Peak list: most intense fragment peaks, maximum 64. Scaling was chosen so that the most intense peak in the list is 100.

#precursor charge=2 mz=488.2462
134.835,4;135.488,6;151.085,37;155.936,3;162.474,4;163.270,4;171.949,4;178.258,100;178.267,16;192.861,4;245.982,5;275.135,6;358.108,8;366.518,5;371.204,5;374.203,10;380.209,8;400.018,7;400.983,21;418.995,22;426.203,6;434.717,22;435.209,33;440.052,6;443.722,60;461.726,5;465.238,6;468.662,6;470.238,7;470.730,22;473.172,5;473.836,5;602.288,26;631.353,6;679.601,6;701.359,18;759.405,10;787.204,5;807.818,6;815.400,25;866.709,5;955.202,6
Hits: {"SEQTRVNAA": "firm"}
Monoisotopic mass: 974.4781 Da
Precursor mass error: -0.3 ppm
Explained intensity: 40%
Bond coverage: 6 of 8
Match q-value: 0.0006
Source protein: Large ribosomal subunit protein uL15 (RPL27A, P46776)
Order not fixed by the main ion series: S1-E2, T4-R5
Fragment ions: y3 at 275.135, y4 at 374.203, y6 at 631.353, y7 at 759.405, y7 2+ at 380.209, b5 at 602.288, b6 at 701.359, b7 at 815.400, b8 2+ at 443.722, y7-H2O 2+ at 371.204, b8-H2O 2+ at 434.717, b8-NH3 2+ at 435.209

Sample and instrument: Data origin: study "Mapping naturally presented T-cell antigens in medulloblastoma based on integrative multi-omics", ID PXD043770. The sample was prepared from Homo sapiens. Sample conditions: material: brain tumor tissue; clinical group: medulloblastoma; extract: HLA class I immunoprecipitation (W6/32). The experiment did not involve protease digestion of the sample. MS instrument: Orbitrap Fusion Lumos | fragmentation: CID.